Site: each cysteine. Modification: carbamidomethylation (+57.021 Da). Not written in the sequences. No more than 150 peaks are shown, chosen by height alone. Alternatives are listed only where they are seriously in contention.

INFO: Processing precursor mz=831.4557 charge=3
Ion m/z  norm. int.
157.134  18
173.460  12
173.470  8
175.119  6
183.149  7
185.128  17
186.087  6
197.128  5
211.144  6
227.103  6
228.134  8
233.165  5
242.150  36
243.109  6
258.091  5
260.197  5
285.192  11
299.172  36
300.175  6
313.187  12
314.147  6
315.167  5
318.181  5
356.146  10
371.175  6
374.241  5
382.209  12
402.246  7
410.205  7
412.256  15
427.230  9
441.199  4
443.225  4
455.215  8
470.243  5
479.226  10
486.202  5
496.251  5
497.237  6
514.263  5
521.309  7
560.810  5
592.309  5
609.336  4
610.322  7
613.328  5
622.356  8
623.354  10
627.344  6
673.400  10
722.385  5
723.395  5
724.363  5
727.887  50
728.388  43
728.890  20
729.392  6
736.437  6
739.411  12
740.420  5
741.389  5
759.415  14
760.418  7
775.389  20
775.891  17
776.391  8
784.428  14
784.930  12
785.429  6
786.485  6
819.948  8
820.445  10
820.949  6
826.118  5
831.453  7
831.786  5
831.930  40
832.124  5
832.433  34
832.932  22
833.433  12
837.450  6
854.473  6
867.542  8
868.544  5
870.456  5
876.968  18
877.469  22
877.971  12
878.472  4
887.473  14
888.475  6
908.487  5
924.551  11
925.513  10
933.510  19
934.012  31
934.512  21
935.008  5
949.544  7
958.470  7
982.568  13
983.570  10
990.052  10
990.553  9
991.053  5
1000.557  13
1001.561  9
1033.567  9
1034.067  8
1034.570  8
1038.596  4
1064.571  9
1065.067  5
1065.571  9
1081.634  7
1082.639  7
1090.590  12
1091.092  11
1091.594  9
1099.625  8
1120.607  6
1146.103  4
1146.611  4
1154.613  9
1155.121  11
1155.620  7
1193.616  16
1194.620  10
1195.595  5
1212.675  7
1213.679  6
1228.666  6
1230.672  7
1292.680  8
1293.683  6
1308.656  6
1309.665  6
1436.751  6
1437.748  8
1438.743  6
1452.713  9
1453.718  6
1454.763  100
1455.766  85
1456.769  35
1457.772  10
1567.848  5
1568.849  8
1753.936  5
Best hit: LAGANSLLNALPEEVIQHTFNLK
Confidence: 99%
PTMs: none
Molecular formula: C112H182N30O34
Mass error: +0.7 ppm
Matched intensity: 67%
Backbone bonds with an ion: 19 of 22
Measured neutral mass: 2491.345 Da
Order taken from the database: L1-A2, P12-E13, L22-K23
Annotation:
- 260.197: y2
- 374.241: y3
- 521.309: y4
- 622.356: y5
- 759.415: y6
- 887.473: y7
- 1000.557: y8
- 1099.625: y9
- 1228.666: y10
- 1454.763: y12
- 727.887: y12++
- 1567.848: y13
- 784.428: y13++
- 819.948: y14++
- 876.968: y15++
- 933.510: y16++
- 990.052: y17++
- 1033.567: y18++
- 1090.590: y19++
- 1154.613: y21++
- 185.128: b2
- 242.150: b3
- 313.187: b4
- 427.230: b5
- 514.263: b6
- 627.344: b7
- 854.473: b9
- 925.513: b10
- 1038.596: b11
- 1436.751: y12-H2O
- 1437.748: y12-NH3
- 1146.103: y21-NH3++
- 410.205: b5-NH3
- 496.251: b6-H2O
- 497.237: b6-NH3
- 609.336: b7-H2O
- 610.322: b7-NH3
- 837.450: b9-NH3
- 908.487: b10-NH3
- 157.134: a2
- 285.192: a4
- 831.453: precursor+++
- 183.149: LP-CO internal
- 186.087: AN internal
- 211.144: LP internal
- 227.103: PE internal
- 228.134: LN internal
- 243.109: GAN internal
- 299.172: LNA internal
- 314.147: AGAN internal
- 315.167: NSL internal
- 356.146: PEE internal
- 412.256: LLNA internal
- 455.215: PEEV internal
- 300.175: LNA internal isotope
- 728.388: y12++ isotope
- 728.890: y12++ 2nd isotope
- 729.392: y12++ 3rd isotope
- 760.418: y6 isotope
- 784.930: y13++ isotope
- 785.429: y13++ 2nd isotope
- 820.445: y14++ isotope
- 820.949: y14++ 2nd isotope
- 831.786: precursor+++ isotope
- 832.124: precursor+++ 2nd isotope
- 877.469: y15++ isotope
- 877.971: y15++ 2nd isotope
- 878.472: y15++ 3rd isotope
- 888.475: y7 isotope
- 934.012: y16++ isotope
- 934.512: y16++ 2nd isotope
- 935.008: y16++ 3rd isotope
- 990.553: y17++ isotope
- 991.053: y17++ 2nd isotope
- 1001.561: y8 isotope
- 1034.067: y18++ isotope
- 1034.570: y18++ 2nd isotope
- 1091.092: y19++ isotope
- 1091.594: y19++ 2nd isotope
- 1146.611: y21-NH3++ isotope
- 1155.121: y21++ isotope
- 1155.620: y21++ 2nd isotope
- 1438.743: y12-NH3 isotope
- 1455.766: y12 isotope
- 1456.769: y12 2nd isotope
- 1457.772: y12 3rd isotope
- 1568.849: y13 isotope

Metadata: Fecal and culture pellets lysed in SDS/DTT with sonication, TCA/acetone precipitation, urea resolubilisation, iodoacetamide alkylation, FASP trypsin digestion, desalting; spike-in mixes analysed by nanoLC-MS/MS (XSelect CSH C18) on Orbitrap Fusion in DDA mode. Sample conditions: organism: mouse gut microbiome with Escherichia coli spike-in; material: feces peptides spiked with E. coli peptides; treatment: 13C-labeled E. coli peptide spike-in; dose: 2 atom% 13C. Protease: trypsin. Spectra were acquired by HCD fragmentation; the instrument was Orbitrap Fusion.